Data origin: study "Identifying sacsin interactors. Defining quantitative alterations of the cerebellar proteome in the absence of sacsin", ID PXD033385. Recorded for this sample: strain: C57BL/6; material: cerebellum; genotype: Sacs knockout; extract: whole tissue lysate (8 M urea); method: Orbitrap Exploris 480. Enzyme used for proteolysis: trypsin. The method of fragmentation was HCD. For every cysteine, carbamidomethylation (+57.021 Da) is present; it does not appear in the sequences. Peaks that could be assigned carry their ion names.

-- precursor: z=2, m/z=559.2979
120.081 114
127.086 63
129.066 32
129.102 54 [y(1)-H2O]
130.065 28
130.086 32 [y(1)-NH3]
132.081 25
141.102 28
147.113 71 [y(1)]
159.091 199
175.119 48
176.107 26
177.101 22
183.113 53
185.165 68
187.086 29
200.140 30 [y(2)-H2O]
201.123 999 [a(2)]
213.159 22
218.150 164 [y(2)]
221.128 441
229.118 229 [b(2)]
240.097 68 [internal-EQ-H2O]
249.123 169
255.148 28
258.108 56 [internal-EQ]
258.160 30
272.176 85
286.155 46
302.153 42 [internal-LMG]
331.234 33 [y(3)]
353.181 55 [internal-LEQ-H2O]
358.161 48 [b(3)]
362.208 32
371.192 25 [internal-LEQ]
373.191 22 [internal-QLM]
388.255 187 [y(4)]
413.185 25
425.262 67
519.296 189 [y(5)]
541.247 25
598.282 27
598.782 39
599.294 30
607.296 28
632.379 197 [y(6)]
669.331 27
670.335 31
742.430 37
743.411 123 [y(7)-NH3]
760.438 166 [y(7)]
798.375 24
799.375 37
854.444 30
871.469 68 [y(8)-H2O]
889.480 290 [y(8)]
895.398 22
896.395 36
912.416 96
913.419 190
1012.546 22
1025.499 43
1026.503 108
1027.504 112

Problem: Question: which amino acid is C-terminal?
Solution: Lysine, symbol K.

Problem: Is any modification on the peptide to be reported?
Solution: No, nothing to report.

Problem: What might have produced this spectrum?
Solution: DLEQLMGIAK, probability 0.99
Likely also present: TFLVWINEEDHLR/3 at m/z 557.95, with y(1) 175.119, b(2) 249.123, b(3) 362.208, y(3) 425.262, y(5) 669.331, y(6) 798.375, y(7) 912.416, y(8) 1025.499